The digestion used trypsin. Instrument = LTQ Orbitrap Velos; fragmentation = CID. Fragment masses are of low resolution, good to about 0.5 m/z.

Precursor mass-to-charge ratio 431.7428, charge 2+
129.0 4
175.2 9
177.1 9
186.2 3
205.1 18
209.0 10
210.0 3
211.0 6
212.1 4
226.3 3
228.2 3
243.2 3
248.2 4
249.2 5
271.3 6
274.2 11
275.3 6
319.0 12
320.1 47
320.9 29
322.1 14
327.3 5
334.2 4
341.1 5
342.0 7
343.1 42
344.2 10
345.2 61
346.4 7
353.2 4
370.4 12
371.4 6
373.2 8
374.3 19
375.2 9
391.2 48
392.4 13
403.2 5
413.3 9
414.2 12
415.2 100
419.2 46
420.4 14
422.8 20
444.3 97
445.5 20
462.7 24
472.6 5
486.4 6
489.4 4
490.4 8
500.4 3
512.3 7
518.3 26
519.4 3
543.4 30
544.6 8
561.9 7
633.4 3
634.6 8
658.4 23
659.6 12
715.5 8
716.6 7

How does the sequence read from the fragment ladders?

The precursor sits at m/z 431.7428 with charge 2+, so the neutral mass is 861.471 Da.

y series, C-terminal end first, starting from the mass of water plus a proton (19.018):
y1 175.2: +156.2 = R
y2 274.2: +99.0 = V
y3 345.2: +71.0 = A
y4 444.3: +99.1 = V
y5 543.4: +99.1 = V
y6 658.4: +115.0 = D
y7 715.5: +57.1 = G
The last y ion falls 147.0 short of MH+, which corresponds to F

b series, read from the N-terminus, beginning at a proton (1.007):
b2 205.1: +204.1 = maybe C + T, or F + G, or G + M(+15.99); order not shown
b3 320.1: +115.0 = D
b4 419.2: +99.1 = V
b5 518.3: +99.1 = V
From the final b ion to the whole peptide (MH+ minus water): 326.2 = possibly Y + Y

The spectrum matches FGDVVAVR, whose calculated mass is 861.471 Da.

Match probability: 99%
Ions assigned: 175.2: y1; 177.1: a2; 205.1: b2; 274.2: y2; 320.1: b3; 327.3: y3-H2O; 345.2: y3; 419.2: b4; 422.8: prec-H2O++; 444.3: y4; 445.5: y4 iso1; 518.3: b5; 519.4: b5 iso1; 543.4: y5; 544.6: y5 iso1; 658.4: y6; 659.6: y6 iso1; 715.5: y7